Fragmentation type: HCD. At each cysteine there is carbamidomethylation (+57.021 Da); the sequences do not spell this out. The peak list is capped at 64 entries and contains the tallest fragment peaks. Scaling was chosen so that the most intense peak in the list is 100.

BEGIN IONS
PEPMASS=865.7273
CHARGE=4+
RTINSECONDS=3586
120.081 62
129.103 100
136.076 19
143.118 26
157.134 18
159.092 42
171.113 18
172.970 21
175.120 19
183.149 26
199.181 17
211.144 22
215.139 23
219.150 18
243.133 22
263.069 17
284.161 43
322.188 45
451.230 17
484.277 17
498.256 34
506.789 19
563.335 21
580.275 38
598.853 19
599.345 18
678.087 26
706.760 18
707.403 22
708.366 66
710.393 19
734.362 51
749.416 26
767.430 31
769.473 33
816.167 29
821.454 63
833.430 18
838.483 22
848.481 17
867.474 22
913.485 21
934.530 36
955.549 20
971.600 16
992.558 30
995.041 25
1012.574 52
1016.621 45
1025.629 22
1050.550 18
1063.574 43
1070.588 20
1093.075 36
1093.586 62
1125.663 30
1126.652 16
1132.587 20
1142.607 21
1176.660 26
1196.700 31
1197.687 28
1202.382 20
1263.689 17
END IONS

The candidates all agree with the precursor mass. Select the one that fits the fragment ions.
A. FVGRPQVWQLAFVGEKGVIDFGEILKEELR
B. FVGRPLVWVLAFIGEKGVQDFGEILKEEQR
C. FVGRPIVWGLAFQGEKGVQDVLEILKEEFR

Result: C, FVGRPIVWGLAFQGEKGVQDVLEILKEEFR.

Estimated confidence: 99%
Peak annotations:
175.120	y(1)
322.188	y(2)
451.230	y(3)
580.275	y(4)
708.366	y(5)
821.454	y(6)
934.530	y(7)
1063.574	y(8)
1176.660	y(9)
995.041	y(17)(2+)
1132.587	y(19)(2+)
769.473	b(7)
955.549	b(8)
1012.574	b(9)
506.789	b(9)(2+)
1125.663	b(10)
563.335	b(10)(2+)
1196.700	b(11)
598.853	b(11)(2+)
1093.075	b(20)(2+)
1142.607	b(21)(2+)
1263.689	b(23)(2+)
1050.550	y(18)-17(2+)
913.485	b(17)-17(2+)
219.150	a(2)
143.118	int(GL-28)
171.113	int(GL)
183.149	int(PI-28)
211.144	int(PI)
215.139	int(LE-28)
243.133	int(LE)
120.081	Imm-F
159.092	Imm-W